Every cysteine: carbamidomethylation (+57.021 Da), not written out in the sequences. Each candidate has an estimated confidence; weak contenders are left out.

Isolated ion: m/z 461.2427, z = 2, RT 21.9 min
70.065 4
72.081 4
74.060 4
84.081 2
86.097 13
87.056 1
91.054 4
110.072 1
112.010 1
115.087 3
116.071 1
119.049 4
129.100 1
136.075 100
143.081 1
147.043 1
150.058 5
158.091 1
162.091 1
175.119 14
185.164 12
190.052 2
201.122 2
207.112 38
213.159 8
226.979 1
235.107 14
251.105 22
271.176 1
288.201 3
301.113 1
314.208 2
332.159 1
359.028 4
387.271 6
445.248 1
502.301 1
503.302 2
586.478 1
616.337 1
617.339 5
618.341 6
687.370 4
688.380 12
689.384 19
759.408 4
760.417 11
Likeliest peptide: YAANDVLR
Estimated confidence: firm
Other candidates: n/a
Modified residues: none
Calculated mass: 920.4716 Da
Error: -0.8 ppm
Backbone bonds with an ion: 6 of 7
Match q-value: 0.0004
From protein: Scol-DUF3472 (A0A646QFL5)
Protein positions: 29-36
Measured neutral mass: 920.471 Da
Order not fixed by the main ion series: Y1-A2
Ions assigned:
* 72.081 = immonium V
* 86.097 = immonium L/I
* 87.056 = immonium N
* 115.087 = int. AA-CO
* 136.075 = immonium Y
* 143.081 = int. AA
* 158.091 = y(1)-NH3
* 175.119 = y(1)
* 185.164 = int. VL-CO
* 207.112 = a(2)
* 213.159 = int. VL
* 235.107 = b(2)
* 271.176 = y(2)-NH3
* 288.201 = y(2)
* 301.113 = int. AND
* 387.271 = y(3)
* 502.301 = y(4)
* 616.337 = y(5)
* 687.370 = y(6)

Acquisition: This one is from Hemiscolopendra marginata. Whole venom (5 ug) trypsin-digested (ProteoExtract kit), spiked with three E. coli standard proteins; nanoLC (Acclaim PepMap C18, 60 min gradient) on Q Exactive HF, data-dependent top-20 HCD, label-free. Experimental condition: material: whole venom; treatment: spiked with E. coli protein standards. Digested with trypsin.